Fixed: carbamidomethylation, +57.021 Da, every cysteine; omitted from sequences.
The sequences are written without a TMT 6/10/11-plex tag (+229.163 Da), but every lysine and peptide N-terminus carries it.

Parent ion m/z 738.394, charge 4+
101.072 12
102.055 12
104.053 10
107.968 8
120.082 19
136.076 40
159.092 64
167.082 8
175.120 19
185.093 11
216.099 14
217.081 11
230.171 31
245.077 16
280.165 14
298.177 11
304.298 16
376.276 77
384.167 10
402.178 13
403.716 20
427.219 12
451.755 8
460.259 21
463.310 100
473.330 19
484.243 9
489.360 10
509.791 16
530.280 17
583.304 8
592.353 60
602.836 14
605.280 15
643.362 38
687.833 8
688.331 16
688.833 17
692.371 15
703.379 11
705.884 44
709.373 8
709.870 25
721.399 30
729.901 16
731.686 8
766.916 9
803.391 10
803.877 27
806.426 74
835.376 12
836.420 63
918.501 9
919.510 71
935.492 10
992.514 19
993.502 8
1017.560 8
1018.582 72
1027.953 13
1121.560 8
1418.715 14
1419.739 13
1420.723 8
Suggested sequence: GNEIYLVWSQLPSLQ(+0.98)GVDEESK
Match confidence: 95%
Calculated monoisotopic mass: 2949.5377 Da; Share of listed intensity explained: 69%; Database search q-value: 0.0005; Protein match: Prolactin (Prl, P01237); Organism: Rattus norvegicus; Neutral mass: 2949.547 Da
Fragment matches: 463.310 y2 | 376.276 y1 | 806.426 b5 | 1018.582 b7 | 919.510 b6 | 159.092 imm W | 836.420 y5 | 592.353 y3 | 136.076 imm Y | 643.362 b4 | 230.171 whole tag | 721.399 y4 | 709.870 y11(2+) | 992.514 y7 | 530.280 b3 | 245.077 int. DE | 216.099 int. SQ | 1418.715 y11 | 280.165 int. LPS-H2O | 402.178 int. WSQ | 1419.739 b10 | 427.219 int. PSLQ(+0.98) | 101.072 imm Q | 102.055 imm E | 185.093 int. PS | 298.177 int. LPS | 703.379 y4-H2O | 217.081 int. ES | 384.167 int. WSQ-H2O | 935.492 y6 | 484.243 int. PSLQ(+0.98)G | 167.082 int. PS-H2O | 1121.560 y8

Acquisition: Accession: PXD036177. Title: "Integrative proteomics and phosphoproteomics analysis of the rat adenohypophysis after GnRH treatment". Organism of origin: Rattus norvegicus. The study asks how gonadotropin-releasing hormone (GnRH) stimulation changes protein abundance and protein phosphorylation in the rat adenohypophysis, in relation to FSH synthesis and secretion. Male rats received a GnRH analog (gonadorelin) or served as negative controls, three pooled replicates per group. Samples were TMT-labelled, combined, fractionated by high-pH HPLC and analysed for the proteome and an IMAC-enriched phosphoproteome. The sample: material: adenohypophysis; multiplexed conditions: negative control and GnRH (gonadorelin) treated. The sample was digested using trypsin. Note that the data were acquired on Q Exactive HF with HCD fragmentation.